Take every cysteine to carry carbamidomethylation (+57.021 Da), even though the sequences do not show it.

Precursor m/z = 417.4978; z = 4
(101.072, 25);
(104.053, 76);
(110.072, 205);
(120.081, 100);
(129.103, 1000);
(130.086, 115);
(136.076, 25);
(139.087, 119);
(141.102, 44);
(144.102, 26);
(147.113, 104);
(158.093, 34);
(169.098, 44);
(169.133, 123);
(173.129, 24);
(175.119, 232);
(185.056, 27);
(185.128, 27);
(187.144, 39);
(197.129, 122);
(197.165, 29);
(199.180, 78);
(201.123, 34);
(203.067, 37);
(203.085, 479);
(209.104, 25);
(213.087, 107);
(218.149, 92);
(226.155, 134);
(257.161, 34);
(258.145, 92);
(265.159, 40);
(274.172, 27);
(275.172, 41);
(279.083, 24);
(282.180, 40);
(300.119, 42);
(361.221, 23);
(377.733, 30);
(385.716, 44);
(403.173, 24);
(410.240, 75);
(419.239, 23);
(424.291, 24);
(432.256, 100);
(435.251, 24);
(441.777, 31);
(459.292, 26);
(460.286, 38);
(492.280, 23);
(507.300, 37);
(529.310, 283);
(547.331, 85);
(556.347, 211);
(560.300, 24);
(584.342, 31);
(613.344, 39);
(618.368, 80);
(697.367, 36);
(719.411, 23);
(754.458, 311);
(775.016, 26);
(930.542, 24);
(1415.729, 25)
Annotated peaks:
175.119,y1 +R
361.221,y3 +SV
432.256,y4 +A
529.310,y5 +P
265.159,y5++
754.458,y7 +PK
377.733,y7++
441.777,y8++ +K
507.300,y9++ +M
613.344,y11++ +PD
618.368,b11++
158.093,y1-NH3
257.161,y2-NH3
169.133,b3-H2O++
424.291,b4-H2O
258.145,int. ASV
300.119,int. SPD
697.367,int. PDMKPK
104.053,immonium M
Interpretation: KLLSPDMKPKPASVR [0.99]
Modified residues: none; Chemical formula: C74H131N21O20S; Precursor error: +1.3 ppm; Bond coverage: 8 of 14; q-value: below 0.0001; Protein: Ankyrin repeat domain-containing protein (NCU02967, Q1K952); Residues: 124-138; Species: Neurospora crassa; Measured neutral mass: 1665.962 Da

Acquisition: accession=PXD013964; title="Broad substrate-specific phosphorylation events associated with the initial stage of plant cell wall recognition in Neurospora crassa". Derived from Neurospora crassa. Conditions of this sample: strain: FGSC 2489; genotype: wild type; medium: Vogel's salts, pre-grown on 2% sucrose; treatment: D-galacturonic acid + L-rhamnose; dose: 1 mM each; time: 2 minute. Proteins were proteolysed with trypsin. Data were collected on Q Exactive.